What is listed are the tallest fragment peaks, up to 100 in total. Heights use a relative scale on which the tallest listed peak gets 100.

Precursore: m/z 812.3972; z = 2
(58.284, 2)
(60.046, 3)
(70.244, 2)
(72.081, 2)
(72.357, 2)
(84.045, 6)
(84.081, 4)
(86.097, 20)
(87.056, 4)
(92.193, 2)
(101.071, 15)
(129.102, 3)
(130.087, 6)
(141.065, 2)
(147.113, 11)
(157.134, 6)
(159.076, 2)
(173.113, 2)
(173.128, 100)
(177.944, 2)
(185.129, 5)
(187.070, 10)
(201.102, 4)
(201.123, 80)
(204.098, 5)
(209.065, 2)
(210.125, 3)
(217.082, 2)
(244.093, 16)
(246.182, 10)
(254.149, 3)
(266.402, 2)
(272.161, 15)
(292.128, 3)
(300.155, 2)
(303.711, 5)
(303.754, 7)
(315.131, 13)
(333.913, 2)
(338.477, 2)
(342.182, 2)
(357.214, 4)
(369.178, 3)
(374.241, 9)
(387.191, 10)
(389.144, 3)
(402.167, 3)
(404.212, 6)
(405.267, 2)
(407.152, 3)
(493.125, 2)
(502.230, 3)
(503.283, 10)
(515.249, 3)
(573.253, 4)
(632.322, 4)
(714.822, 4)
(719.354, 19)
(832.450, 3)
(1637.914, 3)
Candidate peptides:
1) SLADQYNISEEQVK, very high
Share of listed intensity explained: 84%
Cleavages seen: 11 of 13
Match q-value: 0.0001
Observed mass: 1622.780 Da
Peak labels:
- a2, 173.13
- b2, 201.12
- immonium L/I, 86.10
- y6, 719.35
- int DQ, 244.09
- b3, 272.16
- immonium Q, 101.07
- int ADQ, 315.13
- y1, 147.11
- y2, 246.18
- b4, 387.19
- int AD, 187.07
- y4, 503.28
- y3, 374.24
- y1-NH3, 130.09
- immonium E-H2O, 84.05
- int LA-CO, 157.13
- int LA, 185.13
- y5, 632.32
- immonium N, 87.06
- immonium K-NH3, 84.08
- y3-NH3, 357.21
- y7, 832.45
- b3-H2O, 254.15
- b5, 515.25
- a1, 60.05
- y1-H2O, 129.10
- b4-H2O, 369.18
- int QY, 292.13
- int LAD, 300.16
- int AD-CO, 159.08
- int SE, 217.08
- immonium V, 72.08

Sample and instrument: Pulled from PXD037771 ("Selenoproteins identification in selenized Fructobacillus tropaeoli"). The sample comes from Fructobacillus tropaeoli. Sample details: strain: CRL 2034; material: cell-free extract; medium: MRSf; time: 24 h growth; extract: size-exclusion chromatography selenium peak fraction, trypsin digest. The protease here was trypsin. Measured on Q Exactive HF (HCD).